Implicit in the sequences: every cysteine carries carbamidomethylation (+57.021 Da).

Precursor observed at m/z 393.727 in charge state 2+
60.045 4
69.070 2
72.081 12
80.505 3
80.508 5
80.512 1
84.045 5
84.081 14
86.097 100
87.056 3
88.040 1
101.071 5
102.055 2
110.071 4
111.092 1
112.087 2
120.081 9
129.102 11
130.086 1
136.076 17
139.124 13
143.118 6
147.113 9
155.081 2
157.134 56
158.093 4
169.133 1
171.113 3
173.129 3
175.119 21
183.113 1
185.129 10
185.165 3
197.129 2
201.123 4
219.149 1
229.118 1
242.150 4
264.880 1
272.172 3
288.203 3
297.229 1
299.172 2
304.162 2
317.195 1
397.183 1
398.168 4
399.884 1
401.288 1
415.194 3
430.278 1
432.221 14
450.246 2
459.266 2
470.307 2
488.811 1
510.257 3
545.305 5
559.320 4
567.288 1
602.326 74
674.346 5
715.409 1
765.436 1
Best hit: ALGIQER
Match confidence: 99%
Lower-ranked matches: none found
Modifications: none
Theoretical neutral mass: 785.4396 Da
Matched intensity: 65%
Backbone bonds with an ion: 6 of 6
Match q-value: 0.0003
Source protein: histidine--tRNA ligase (A0A3Q0KDC5)
Residues: 295-301
Observed mass: 785.439 Da
Labelled peaks: imm(L/I) (86.10); y5 (602.33); a2 (157.13); y1 (175.12); y3 (432.22); b2 (185.13); internal LG-CO (143.12); imm(E-H2O) (84.05); y4 (545.31); imm(Q) (101.07); y1-NH3 (158.09); b3 (242.15); y3-NH3 (415.19); internal LG (171.11); imm(R-NH3) (112.09); imm(E) (102.06); y2 (304.16); internal GIQ (299.17); y6 (715.41)

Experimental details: Taxonomy: Schistosoma mansoni. Recorded for this sample: material: esophageal fragment; time: adult, 45 days after mouse infection. Proteins were proteolysed with trypsin.